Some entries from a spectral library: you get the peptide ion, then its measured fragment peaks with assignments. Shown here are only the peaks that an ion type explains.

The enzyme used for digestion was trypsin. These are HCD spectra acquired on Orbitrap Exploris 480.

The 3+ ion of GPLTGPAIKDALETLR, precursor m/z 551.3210
{"mz": 127.088, "i": 76} (a2)
{"mz": 155.083, "i": 99} (b2)
{"mz": 215.142, "i": 15} (LT internal)
{"mz": 240.171, "i": 14} (a3)
{"mz": 268.168, "i": 13} (b3)
{"mz": 369.218, "i": 15} (b4)
{"mz": 518.301, "i": 14} (y4)
{"mz": 532.315, "i": 15} (y15³⁺)
{"mz": 613.863, "i": 52} (y11²⁺)
{"mz": 642.373, "i": 87} (y12²⁺)
{"mz": 692.896, "i": 100} (y13²⁺)
{"mz": 702.422, "i": 20} (y6)
{"mz": 749.443, "i": 51} (y14²⁺)
{"mz": 817.448, "i": 51} (y7)
{"mz": 945.545, "i": 54} (y8)
{"mz": 1058.627, "i": 14} (y9)
Match probability: 99%

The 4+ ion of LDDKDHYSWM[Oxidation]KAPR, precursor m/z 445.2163
{"mz": 136.077, "i": 30} (imm Y)
{"mz": 159.093, "i": 22} (imm W)
{"mz": 175.121, "i": 26} (y1)
{"mz": 229.121, "i": 15} (b2)
{"mz": 272.174, "i": 49} (y2)
{"mz": 343.211, "i": 52} (y3)
{"mz": 471.307, "i": 59} (y4)
{"mz": 478.906, "i": 19} (y11³⁺)
{"mz": 495.768, "i": 12} (y8-CH4SO²⁺)
{"mz": 517.248, "i": 29} (y12³⁺)
{"mz": 517.584, "i": 33} (y12³⁺ M+1)
{"mz": 527.761, "i": 15} (y8²⁺)
{"mz": 554.344, "i": 21} (y5-CH4SO)
{"mz": 555.591, "i": 71} (y13³⁺)
{"mz": 555.925, "i": 100} (y13³⁺ M+1)
{"mz": 618.344, "i": 18} (y5)
{"mz": 621.806, "i": 19} (y10-CH4SO²⁺)
{"mz": 653.799, "i": 14} (y10²⁺)
{"mz": 724.334, "i": 13} (b6)
Match probability: 99%

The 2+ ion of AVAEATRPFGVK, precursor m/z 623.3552
{"mz": 129.103, "i": 57} (y1-H2O)
{"mz": 130.088, "i": 13} (y1-NH3)
{"mz": 143.118, "i": 94} (a2)
{"mz": 147.114, "i": 28} (y1)
{"mz": 171.114, "i": 64} (b2)
{"mz": 201.089, "i": 18} (AE internal)
{"mz": 242.152, "i": 24} (b3)
{"mz": 302.136, "i": 13} (EAT internal)
{"mz": 502.785, "i": 12} (y9²⁺)
{"mz": 538.302, "i": 74} (y10²⁺)
{"mz": 547.330, "i": 14} (y5)
{"mz": 587.833, "i": 26} (y11²⁺)
{"mz": 804.479, "i": 25} (y7)
{"mz": 875.515, "i": 41} (y8)
{"mz": 1000.526, "i": 14} (b10)
{"mz": 1004.564, "i": 42} (y9)
{"mz": 1071.599, "i": 16} (a11)
{"mz": 1075.594, "i": 100} (y10)
{"mz": 1099.602, "i": 19} (b11)
Match probability: 99%

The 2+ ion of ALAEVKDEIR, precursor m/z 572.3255
{"mz": 157.134, "i": 76} (a2)
{"mz": 173.093, "i": 6} (AE-CO internal)
{"mz": 175.120, "i": 15} (y1)
{"mz": 185.129, "i": 61} (b2)
{"mz": 201.088, "i": 18} (AE internal)
{"mz": 228.172, "i": 3} (a3)
{"mz": 256.167, "i": 24} (b3)
{"mz": 288.205, "i": 40} (y2)
{"mz": 300.157, "i": 5} (AEV internal)
{"mz": 314.174, "i": 5} (LAE internal)
{"mz": 330.691, "i": 3} (y5²⁺)
{"mz": 357.214, "i": 8} (a4)
{"mz": 380.224, "i": 19} (y6²⁺)
{"mz": 385.210, "i": 22} (b4)
{"mz": 417.248, "i": 18} (y3)
{"mz": 435.741, "i": 20} (y7-H2O²⁺)
{"mz": 444.747, "i": 12} (y7²⁺)
{"mz": 456.285, "i": 5} (a5)
{"mz": 480.264, "i": 93} (y8²⁺)
{"mz": 484.278, "i": 4} (b5)
{"mz": 532.275, "i": 31} (y4)
{"mz": 536.806, "i": 35} (y9²⁺)
{"mz": 563.321, "i": 7} (parent-H2O²⁺)
{"mz": 643.342, "i": 3} (y5-NH3)
{"mz": 660.372, "i": 72} (y5)
{"mz": 727.405, "i": 7} (b7)
{"mz": 759.441, "i": 64} (y6)
{"mz": 856.447, "i": 11} (b8)
{"mz": 870.470, "i": 4} (y7-H2O)
{"mz": 888.484, "i": 48} (y7)
{"mz": 942.489, "i": 5} (y8-NH3)
{"mz": 959.522, "i": 100} (y8)
Match probability: 99%